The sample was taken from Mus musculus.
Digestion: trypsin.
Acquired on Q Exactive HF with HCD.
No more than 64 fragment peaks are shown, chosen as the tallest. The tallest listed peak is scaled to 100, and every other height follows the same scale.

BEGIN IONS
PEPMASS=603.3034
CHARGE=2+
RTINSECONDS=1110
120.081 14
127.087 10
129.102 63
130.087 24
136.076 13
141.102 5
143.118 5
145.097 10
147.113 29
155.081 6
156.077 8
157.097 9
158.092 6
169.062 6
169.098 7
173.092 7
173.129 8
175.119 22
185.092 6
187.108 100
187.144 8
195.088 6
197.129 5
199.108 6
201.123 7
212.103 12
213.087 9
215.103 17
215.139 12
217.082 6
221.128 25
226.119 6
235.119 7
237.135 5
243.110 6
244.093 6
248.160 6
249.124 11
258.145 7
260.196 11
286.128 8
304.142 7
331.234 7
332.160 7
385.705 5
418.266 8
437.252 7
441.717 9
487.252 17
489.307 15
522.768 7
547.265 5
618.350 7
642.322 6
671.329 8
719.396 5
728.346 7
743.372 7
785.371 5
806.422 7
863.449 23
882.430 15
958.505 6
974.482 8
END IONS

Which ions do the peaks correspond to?
147.113 is y1 +K, 260.196 is y2 +I, 331.234 is y3 +A, 418.266 is y4 +S, 489.307 is y5 +A, 618.350 is y6 +E, 719.396 is y7 +T, 806.422 is y8 +S, 863.449 is y9 +G, 215.103 is b2 +DV, 129.102 is y1-H2O, 130.087 is y1-NH3, 974.482 is y10-NH3, 487.252 is y10-H2O++, 187.108 is a2

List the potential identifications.
DVQGSTEASAIK (confidence 0.99)

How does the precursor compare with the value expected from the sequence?
theoretical_mz=603.3040; error=-1.1 ppm.

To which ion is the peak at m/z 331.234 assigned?
m/z 331.234 = y3; the last 3 residues (AIK), charge 1+.

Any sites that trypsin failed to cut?
None were missed.